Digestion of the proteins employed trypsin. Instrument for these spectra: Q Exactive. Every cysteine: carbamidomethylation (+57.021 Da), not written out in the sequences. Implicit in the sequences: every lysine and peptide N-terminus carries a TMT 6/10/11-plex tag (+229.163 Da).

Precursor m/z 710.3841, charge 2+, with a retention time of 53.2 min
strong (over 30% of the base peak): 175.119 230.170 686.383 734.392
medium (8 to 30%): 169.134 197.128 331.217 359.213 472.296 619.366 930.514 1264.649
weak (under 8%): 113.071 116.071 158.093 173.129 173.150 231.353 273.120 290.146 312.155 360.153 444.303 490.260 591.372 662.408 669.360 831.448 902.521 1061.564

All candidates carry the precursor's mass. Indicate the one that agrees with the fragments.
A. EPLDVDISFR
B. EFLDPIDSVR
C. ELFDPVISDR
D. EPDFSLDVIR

C fits best.

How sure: very strong
Matched peaks:
158.09 → y1-NH3
169.13 → internal PV-CO
175.12 → y1
197.13 → internal PV
230.17 → intact tag
273.12 → y2-NH3
290.15 → y2
312.16 → internal DPV
331.22 → a1
359.21 → b1
360.15 → y3-NH3
444.30 → a2
472.30 → b2
490.26 → y4
591.37 → a3
619.37 → b3
669.36 → y6-NH3
686.38 → y6
734.39 → b4
831.45 → b5
902.52 → a6
930.51 → b6
1061.56 → y9